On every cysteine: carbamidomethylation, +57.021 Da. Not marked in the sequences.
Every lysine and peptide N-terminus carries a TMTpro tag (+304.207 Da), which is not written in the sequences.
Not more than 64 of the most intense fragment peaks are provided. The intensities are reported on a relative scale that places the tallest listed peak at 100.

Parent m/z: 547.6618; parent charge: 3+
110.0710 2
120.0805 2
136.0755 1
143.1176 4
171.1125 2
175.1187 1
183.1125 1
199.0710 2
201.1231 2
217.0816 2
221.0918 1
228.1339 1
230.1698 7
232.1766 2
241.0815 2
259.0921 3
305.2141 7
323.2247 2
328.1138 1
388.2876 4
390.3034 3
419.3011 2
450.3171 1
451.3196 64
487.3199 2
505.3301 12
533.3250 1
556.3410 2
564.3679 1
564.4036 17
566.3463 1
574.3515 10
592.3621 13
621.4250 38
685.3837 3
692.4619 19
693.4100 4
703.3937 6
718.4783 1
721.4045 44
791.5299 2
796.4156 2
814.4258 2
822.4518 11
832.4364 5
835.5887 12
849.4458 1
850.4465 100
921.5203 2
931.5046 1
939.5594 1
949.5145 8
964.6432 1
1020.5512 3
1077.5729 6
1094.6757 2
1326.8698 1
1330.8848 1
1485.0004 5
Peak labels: 451.3196 y1 +K | 564.4036 y2 +L | 621.4250 y3 +G | 692.4619 y4 +A | 791.5299 y5 +V | 505.3301 b2 +LS | 592.3621 b3 +S | 721.4045 b4 +E | 850.4465 b5 +E | 949.5145 b6 +V | 1020.5512 b7 +A | 1077.5729 b8 +G | 487.3199 b2-H2O | 574.3515 b3-H2O | 703.3937 b4-H2O | 832.4364 b5-H2O | 931.5046 b6-H2O | 390.3034 a1 | 564.3679 a3 | 693.4100 a4 | 822.4518 a5 | 921.5203 a6 | 143.1176 int(VA-CO) | 171.1125 int(VA) | 199.0710 int(SE-H2O) | 217.0816 int(SE) | 228.1339 int(VAG) | 241.0815 int(EE-H2O) | 259.0921 int(EE) | 305.2141 whole tag
Rank 1: LSSEEVAGLK (0.99)
PTMs: only the fixed ones
Calculated monoisotopic mass: 1639.9642 Da
Intensity explained: 85%
Backbone bonds with an ion: 8 of 9
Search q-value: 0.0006
Protein match: tRNA (uracil-5-)-methyltransferase homolog A (Trmt2a, Q8BNV1)
Protein positions: 327-336

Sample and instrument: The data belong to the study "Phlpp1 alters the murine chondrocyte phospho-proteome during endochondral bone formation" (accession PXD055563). The origin of the sample is Mus musculus. Experimental condition: material: chondrocytes; extract: total protein (unenriched); fraction: 04. Digestion protease: trypsin. Mass spectrometer used: Orbitrap Fusion Lumos.